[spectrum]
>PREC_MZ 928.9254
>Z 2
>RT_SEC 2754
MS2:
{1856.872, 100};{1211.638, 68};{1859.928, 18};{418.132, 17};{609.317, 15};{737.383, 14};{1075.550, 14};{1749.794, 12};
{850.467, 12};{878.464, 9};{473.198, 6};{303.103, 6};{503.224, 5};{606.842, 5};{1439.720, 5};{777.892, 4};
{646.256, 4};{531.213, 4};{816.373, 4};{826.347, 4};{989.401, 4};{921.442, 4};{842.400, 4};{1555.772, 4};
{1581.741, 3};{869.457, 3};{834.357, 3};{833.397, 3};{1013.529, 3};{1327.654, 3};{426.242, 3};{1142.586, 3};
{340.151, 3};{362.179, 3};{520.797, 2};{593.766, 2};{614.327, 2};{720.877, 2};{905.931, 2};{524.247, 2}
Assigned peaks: 303.103 b2, 418.132 b3, 503.224 a4, 531.213 b4, 609.317 y5, 646.256 b5, 737.383 y6, 777.892 y13^2+, 826.347 b7-18, 833.397 y14-18^2+, 842.400 y14^2+, 850.467 y7, 989.401 b8-18, 1013.529 y8, 1211.638 y10, 1439.720 y12, 1856.872 prec
Putative IDs:
1) (ac)-MEDLDPTYIQAPEHR (confident, 99%)
Formula: C80H121N21O28S
Theoretical neutral mass: 1855.8411 Da
Explained intensity: 71%
Bond coverage: 9 of 14
Precursor neutral mass: 1855.836 Da

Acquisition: The analysed material came from Arabidopsis thaliana. Conditions of this sample: material: seedlings; time: 10 days; extract: anti-GFP immunoprecipitation. The protease used was trypsin. How were the spectra acquired? On timsTOF Pro, using CID.